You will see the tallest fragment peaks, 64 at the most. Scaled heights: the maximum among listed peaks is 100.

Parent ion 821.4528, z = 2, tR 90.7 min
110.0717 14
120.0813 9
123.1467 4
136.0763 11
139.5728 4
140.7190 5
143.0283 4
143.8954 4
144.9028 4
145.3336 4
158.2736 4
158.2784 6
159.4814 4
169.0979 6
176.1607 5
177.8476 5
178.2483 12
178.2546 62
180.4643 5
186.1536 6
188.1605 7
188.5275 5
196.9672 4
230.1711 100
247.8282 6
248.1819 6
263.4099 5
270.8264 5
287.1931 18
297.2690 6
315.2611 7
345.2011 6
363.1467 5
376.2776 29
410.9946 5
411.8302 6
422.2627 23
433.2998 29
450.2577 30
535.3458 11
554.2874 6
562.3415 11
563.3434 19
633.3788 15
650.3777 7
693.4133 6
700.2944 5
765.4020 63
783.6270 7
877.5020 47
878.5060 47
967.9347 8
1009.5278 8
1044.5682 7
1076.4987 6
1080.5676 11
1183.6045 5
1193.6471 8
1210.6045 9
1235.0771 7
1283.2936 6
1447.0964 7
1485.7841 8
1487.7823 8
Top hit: [TMT6plex]-GYISDPFAEGK[TMT6plex]
Match probability: 0.99
Mods: a TMT 6/10/11-plex tag on the N-terminus and a TMT 6/10/11-plex tag on K11 | Elemental formula: C70[13C]8H118N14[15N]2O22 | Monoisotopic mass: 1640.8816 Da | Explained intensity: 59% | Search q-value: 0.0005 | Measured neutral mass: 1640.891 Da | Order not shown by the fragments: P6-F7
Peak labels:
y1: 376.2776
y2: 433.2998
y3: 562.3415
y4: 633.3788
y6: 877.5020
b1: 287.1931
b2: 450.2577
b3: 563.3434
b4: 650.3777
b5: 765.4020
b7: 1009.5278
b8: 1080.5676
a2: 422.2627
a3: 535.3458
immonium F: 120.0813
immonium Y: 136.0763
whole tag: 230.1711
y6 13C: 878.5060

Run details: Material from Desulfitobacterium hafniense DCB-2 was analysed. Experimental condition: strain: DCB-2; material: cells; extract: OFF-Gel peptide fraction; fraction: 02. The peptides result from digestion with trypsin. Instrument used: Orbitrap Fusion Lumos. Fragmentation used: HCD.